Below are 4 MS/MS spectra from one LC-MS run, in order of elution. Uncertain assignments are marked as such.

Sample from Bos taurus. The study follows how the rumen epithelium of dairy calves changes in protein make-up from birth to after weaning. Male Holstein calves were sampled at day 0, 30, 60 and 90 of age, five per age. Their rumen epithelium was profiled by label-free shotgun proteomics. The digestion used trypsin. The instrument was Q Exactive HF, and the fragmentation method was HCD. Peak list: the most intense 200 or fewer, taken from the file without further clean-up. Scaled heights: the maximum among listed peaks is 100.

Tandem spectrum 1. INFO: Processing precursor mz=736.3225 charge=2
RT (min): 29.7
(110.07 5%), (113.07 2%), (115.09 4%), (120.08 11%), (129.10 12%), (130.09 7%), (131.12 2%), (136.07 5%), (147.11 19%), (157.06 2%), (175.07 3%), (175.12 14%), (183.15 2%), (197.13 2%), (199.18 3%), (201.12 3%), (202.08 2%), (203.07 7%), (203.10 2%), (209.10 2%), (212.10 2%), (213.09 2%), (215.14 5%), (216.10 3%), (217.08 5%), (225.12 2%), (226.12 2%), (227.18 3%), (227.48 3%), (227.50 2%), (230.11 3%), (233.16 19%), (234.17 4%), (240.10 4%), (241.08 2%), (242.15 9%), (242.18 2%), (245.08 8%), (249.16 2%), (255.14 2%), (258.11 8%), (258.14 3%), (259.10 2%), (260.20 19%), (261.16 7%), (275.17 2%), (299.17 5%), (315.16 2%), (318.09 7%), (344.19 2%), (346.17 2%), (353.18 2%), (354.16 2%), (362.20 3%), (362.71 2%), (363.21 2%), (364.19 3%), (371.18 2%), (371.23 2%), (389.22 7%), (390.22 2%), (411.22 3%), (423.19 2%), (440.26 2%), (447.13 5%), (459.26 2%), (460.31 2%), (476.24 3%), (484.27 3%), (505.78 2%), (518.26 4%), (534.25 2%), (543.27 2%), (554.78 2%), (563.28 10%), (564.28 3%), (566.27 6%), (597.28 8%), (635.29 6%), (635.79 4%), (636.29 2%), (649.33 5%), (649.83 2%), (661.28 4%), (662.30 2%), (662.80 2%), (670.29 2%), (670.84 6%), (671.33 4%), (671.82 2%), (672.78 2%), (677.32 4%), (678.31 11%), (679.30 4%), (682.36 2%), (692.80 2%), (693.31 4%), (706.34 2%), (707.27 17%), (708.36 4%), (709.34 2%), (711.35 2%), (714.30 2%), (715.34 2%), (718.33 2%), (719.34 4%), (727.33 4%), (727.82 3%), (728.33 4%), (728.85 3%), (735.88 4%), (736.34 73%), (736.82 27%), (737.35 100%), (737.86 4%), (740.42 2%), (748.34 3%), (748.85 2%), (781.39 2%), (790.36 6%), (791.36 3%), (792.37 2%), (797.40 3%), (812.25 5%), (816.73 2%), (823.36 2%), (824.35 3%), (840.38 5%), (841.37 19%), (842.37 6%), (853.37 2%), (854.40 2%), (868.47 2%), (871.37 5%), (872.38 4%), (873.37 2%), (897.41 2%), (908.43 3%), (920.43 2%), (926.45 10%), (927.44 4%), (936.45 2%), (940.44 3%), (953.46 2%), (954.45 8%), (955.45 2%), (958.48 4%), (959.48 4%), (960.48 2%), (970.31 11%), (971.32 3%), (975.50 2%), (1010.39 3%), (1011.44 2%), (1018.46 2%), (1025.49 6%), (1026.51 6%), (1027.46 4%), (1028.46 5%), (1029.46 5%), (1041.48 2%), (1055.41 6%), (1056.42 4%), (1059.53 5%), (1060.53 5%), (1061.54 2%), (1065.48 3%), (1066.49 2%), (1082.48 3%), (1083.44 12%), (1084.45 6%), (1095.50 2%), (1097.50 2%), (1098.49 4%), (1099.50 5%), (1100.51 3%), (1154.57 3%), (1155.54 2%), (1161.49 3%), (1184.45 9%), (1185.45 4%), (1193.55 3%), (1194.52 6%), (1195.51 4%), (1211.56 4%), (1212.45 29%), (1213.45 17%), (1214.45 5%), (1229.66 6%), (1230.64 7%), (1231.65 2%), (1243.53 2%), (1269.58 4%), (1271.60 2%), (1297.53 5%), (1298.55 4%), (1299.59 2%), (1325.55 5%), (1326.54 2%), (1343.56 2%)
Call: SDDEVEDSAIELK plus a sodium ion in place of a proton (+21.982 Da), site not determined
Chance of being right: 0.90
From protein: Collagen alpha-3(VI) chain (COL6A3, E1BB91)
Fragment annotation: 1212.45 (b11) | 147.11 (y1) | 260.20 (y2) | 1213.45 (b11+i) | 129.10 (y1-H2O) | 970.31 (b9) | 926.45 (y8) | 1184.45 (a11) | 130.09 (y1-NH3) | 203.07 (b2) | 318.09 (b3) | 635.29 (y11(2+)) | 1025.49 (y9) | 1297.53 (a12) | 1214.45 (b11+2i) | 1325.55 (b12) | 812.25 (b7) | 447.13 (b4) | 727.33 (prec-H2O(2+)) | 635.79 (y11(2+)+i) | 1269.58 (y11) | 1185.45 (a11+i) | 1298.55 (a12+i) | 971.32 (b9+i) | 908.43 (y8-H2O) | 1154.57 (y10) | 175.07 (a2) | 797.40 (y7) | 727.82 (prec-NH3(2+)) | 371.23 (y3-H2O) | 1326.54 (b12+i) | 636.29 (y11(2+)+2i) | 692.80 (y12(2+))

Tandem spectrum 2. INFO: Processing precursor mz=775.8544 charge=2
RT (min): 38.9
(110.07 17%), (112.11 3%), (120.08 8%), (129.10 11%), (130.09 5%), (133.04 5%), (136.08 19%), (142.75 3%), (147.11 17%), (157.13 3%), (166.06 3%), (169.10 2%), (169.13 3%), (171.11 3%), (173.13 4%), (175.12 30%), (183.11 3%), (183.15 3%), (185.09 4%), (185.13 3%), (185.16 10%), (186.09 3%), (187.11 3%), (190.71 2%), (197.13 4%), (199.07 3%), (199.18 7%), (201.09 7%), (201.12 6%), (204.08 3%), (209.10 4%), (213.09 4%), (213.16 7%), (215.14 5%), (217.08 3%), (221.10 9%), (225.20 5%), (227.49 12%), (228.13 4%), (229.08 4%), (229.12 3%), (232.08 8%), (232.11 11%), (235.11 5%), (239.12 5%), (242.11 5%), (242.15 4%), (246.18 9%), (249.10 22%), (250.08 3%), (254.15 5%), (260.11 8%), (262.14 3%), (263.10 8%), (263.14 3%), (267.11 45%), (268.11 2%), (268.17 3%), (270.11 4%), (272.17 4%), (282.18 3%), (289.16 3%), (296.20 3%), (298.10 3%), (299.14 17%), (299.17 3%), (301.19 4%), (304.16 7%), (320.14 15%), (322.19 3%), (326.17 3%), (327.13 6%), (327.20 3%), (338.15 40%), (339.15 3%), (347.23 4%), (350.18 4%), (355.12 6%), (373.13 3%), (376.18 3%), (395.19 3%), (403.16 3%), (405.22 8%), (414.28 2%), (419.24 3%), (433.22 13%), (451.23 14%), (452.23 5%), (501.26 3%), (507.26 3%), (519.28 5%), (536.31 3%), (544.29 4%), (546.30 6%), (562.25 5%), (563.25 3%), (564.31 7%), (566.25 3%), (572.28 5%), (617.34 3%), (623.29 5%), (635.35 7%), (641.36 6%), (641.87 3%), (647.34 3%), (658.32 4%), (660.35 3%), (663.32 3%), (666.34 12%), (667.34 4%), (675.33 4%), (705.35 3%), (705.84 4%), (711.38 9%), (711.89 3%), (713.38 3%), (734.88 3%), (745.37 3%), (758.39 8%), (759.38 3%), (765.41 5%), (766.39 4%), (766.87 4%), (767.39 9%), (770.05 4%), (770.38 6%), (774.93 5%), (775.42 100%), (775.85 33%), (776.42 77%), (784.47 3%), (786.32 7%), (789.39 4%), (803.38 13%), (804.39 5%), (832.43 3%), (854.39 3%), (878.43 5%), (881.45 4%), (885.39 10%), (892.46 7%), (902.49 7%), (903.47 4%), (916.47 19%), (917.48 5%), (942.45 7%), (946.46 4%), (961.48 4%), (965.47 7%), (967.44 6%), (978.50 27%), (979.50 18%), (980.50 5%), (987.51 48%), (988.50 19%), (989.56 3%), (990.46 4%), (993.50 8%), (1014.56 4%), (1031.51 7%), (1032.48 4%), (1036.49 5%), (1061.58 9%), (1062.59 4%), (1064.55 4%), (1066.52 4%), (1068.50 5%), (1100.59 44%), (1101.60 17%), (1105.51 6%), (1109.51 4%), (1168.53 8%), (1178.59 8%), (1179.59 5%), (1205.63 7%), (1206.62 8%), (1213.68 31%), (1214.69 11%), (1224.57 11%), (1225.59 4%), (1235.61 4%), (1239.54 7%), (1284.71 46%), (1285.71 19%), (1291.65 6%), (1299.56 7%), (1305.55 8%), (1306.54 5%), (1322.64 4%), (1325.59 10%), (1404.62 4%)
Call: (+26)-DSSGFEHVFSGEVK
Chance of being right: 0.25
Fragment annotation: 110.07 (imm. H) | 147.11 (y1) | 666.34 (y6) | 129.10 (y1-H2O) | 885.39 (b8) | 246.18 (y2) | 1178.59 (y10) | 1305.55 (b12) | 120.08 (imm. F) | 902.49 (y8) | 201.09 (a2) | 786.32 (b7) | 1031.51 (y9) | 355.12 (b4-H2O) | 1179.59 (y10+i) | 130.09 (y1-NH3) | 519.28 (y5) | 765.41 (y7) | 1235.61 (y11) | 766.87 (prec-H2O(2+)) | 1404.62 (b13) | 229.08 (b2) | 1322.64 (y12) | 667.34 (y6+i) | 298.10 (b3-H2O) | 373.13 (b4) | 705.35 (y13(2+)) | 507.26 (y9-H2O(2+))

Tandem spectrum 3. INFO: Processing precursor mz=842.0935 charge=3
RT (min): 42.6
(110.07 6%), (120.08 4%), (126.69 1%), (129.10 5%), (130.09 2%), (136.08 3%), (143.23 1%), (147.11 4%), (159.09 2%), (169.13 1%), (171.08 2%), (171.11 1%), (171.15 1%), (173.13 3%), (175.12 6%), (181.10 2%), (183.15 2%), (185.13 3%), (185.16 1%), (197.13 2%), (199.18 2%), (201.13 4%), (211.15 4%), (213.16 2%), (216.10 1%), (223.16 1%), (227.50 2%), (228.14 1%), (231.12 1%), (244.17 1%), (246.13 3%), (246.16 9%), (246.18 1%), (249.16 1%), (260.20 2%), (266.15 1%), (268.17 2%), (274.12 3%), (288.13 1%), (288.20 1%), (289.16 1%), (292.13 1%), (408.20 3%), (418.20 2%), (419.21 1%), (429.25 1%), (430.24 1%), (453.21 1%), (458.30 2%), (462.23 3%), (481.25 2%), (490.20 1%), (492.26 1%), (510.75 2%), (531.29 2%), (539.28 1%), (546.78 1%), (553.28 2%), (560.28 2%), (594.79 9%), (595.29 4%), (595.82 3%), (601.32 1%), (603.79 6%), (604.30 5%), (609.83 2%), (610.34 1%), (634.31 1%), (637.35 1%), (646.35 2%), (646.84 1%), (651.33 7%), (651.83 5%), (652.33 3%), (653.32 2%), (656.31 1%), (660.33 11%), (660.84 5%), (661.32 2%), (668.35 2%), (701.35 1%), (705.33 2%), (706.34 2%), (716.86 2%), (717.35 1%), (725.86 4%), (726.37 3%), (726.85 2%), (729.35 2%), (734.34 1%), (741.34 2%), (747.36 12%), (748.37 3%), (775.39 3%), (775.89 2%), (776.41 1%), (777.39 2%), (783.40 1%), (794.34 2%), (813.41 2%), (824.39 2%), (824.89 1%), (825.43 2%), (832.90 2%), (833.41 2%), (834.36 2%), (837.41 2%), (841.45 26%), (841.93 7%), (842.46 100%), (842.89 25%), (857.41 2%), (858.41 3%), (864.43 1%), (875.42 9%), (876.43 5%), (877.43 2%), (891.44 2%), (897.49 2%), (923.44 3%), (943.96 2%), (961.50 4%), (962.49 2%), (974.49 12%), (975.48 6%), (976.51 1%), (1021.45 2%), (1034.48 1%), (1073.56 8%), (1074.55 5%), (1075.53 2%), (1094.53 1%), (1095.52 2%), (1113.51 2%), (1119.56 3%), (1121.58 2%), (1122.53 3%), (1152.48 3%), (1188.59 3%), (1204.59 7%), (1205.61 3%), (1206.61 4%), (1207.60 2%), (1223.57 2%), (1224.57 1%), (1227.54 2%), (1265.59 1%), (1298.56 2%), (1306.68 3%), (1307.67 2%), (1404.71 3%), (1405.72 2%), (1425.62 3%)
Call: KN(deam)GNHVANSPVSIMVVQSEIGDAR via the M+1 peak
Chance of being right: 0.75
Other possibilities: KNGN(deam)HVANSPVSIMVVQSEIGDAR via the M+1 peak, 0.15
From protein: Filamin B (FLNB, E1BKX7)
Fragment annotation, taking the likeliest candidate: 747.36 (y7) | 974.49 (y9) | 660.33 (y6) | 875.42 (y8) | 246.16 (y2) | 594.79 (b12-H2O(2+)) | 1073.56 (y10) | 651.33 (b6) | 1204.59 (y11) | 603.79 (b12(2+)) | 110.07 (imm. H) | 975.48 (y9+i) | 175.12 (y1) | 876.43 (y8+i) | 604.30 (b12(2+)+i) | 725.86 (b14(2+)) | 201.13 (SI internal) | 595.29 (b12-H2O(2+)+i) | 1206.61 (b12) | 1205.61 (y11+i) | 858.41 (y8-NH3) | 652.33 (b6+i) | 775.39 (b15(2+)) | 1119.56 (b11) | 173.13 (SI-CO internal) | 923.44 (b9) | 1404.71 (y13) | 1188.59 (b12-H2O) | 462.23 (b9(2+)) | 418.20 (y4) | 560.28 (b11(2+)) | 775.89 (b15(2+)+i) | 181.10 (y3(2+)) | 197.13 (PV internal) | 716.86 (b14-H2O(2+)) | 857.41 (y8-H2O) | 729.35 (y7-H2O) | 706.34 (b7-NH3+i) | 510.75 (b10(2+)) | 1405.72 (y13+i) | 531.29 (y5) | 877.43 (y8+2i) | 705.33 (b7-NH3) | 717.35 (b14-NH3(2+)) | 216.10 (QS internal) | 266.15 (y5(2+)) | 453.21 (b9-H2O(2+)) | 634.31 (b6-NH3) | 228.14 (VQ internal) | 231.12 (MV internal) | 169.13 (PV-CO internal) | 419.21 (y4+i)

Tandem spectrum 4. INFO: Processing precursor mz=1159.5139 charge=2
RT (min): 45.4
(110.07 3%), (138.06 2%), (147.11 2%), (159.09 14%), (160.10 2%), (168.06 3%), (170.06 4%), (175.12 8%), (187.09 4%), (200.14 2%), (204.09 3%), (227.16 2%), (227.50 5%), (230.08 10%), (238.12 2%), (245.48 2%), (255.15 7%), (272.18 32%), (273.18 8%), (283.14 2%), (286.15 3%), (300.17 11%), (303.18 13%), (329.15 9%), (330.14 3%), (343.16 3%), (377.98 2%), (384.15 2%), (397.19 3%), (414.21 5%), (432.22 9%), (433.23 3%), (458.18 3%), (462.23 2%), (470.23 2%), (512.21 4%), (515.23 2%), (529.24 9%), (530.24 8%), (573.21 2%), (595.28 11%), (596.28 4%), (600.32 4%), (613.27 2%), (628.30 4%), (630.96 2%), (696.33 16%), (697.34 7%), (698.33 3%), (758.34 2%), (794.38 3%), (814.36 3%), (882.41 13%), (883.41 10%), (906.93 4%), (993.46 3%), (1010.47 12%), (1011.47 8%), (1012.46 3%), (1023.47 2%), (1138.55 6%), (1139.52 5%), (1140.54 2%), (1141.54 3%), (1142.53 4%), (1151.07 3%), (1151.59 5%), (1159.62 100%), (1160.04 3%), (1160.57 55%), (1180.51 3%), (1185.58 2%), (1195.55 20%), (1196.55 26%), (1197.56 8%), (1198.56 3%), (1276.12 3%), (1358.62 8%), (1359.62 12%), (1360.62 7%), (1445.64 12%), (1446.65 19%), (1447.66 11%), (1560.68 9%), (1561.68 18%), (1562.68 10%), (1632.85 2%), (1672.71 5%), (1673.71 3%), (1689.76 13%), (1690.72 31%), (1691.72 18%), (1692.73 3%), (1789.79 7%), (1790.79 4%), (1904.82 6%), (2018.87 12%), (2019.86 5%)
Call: WINDVEDSYGQ(deam)QWTYEQR
Chance of being right: 0.35
Other possibilities: WINDVEDSYGQQWTYEQR via the M+1 peak, 0.30
Fragment annotation, taking the likeliest candidate: 272.18 (a2) | 1690.72 (y13) | 1196.55 (y9) | 1446.65 (y11) | 1561.68 (y12) | 1691.72 (y13+i) | 696.33 (y5) | 159.09 (imm. W) | 882.41 (y6) | 303.18 (y2) | 1359.62 (y10) | 1010.47 (y7) | 2018.87 (y16) | 300.17 (b2) | 595.28 (y4) | 1447.66 (y11+i) | 230.08 (ND internal) | 1562.68 (y12+i) | 329.15 (NDV internal) | 432.22 (y3) | 529.24 (b4) | 1197.56 (y9+i) | 1011.47 (y7+i) | 273.18 (a2+i) | 175.12 (y1) | 1789.79 (y14) | 1360.62 (y10+i) | 697.34 (y5+i) | 1904.82 (y15) | 1672.71 (y13-H2O) | 414.21 (b3) | 1139.52 (y8) | 1790.79 (y14+i) | 596.28 (y4+i) | 512.21 (b4-NH3) | 600.32 (a5) | 628.30 (b5) | 286.15 (y2-NH3) | 1673.71 (y13-H2O+i) | 1692.73 (y13+2i) | 993.46 (y7-NH3) | 433.23 (y3+i) | 1198.56 (y9+2i) | 397.19 (b3-NH3) | 160.10 (imm. W+i)